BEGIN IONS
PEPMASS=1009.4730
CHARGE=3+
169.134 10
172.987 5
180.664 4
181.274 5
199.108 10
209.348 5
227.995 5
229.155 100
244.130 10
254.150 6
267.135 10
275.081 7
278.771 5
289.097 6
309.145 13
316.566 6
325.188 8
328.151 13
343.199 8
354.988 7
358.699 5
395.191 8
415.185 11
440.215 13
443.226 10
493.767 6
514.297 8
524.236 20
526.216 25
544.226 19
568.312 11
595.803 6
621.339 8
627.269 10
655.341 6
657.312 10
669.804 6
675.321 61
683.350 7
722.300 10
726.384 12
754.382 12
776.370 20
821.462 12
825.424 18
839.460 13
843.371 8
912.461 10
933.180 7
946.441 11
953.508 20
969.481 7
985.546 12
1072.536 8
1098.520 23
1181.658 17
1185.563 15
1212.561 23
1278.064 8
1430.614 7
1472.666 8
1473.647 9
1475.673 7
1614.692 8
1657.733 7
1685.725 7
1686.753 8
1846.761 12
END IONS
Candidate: TPEQRAAASGENC(+57.02)GAGGAC(+57.02)PVGADKASINPL 99%
Mass error: -0.3 ppm
Cleavages seen: 15 of 30
Protein match: Probable holocytochrome-c-type synthase (cchl-1, P53703)
Position in protein: 39-69
Neutral mass: 3025.397 Da
Peak annotations: 199.108 [b2] | 229.155 [y2] | 254.150 [PVG internal] | 289.097 [C(+57.02)GA internal] | 325.188 [y3-H2O] | 328.151 [b3] | 343.199 [y3] | 440.215 [PVGAD internal] | 568.312 [PVGADK internal] | 683.350 [b6] | 754.382 [b7] | 825.424 [b8] | 839.460 [y8-H2O] | 843.371 [b18++] | 912.461 [b9] | 969.481 [b10] | 985.546 [y10] | 1098.520 [b11] | 1181.658 [y12] | 1212.561 [b12] | 1614.692 [b17] | 1657.733 [a18] | 1685.725 [b18]

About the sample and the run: Material from Caenorhabditis elegans was analysed. The sample: strain: syp-4::ha(ie29); gfp::cosa-1(meIs8); genotype: HA-tagged SYP-4, GFP-tagged COSA-1; material: meiotic nuclei from germline; time: young adult (48 hours after L1); medium: peptone-enriched nematode growth medium with E. coli OP50; treatment: bait: anti-HA antibody (SYP-4::HA); extract: anti-HA immunoprecipitation, in-gel digestion. Peptides were produced with chymotrypsin as the protease.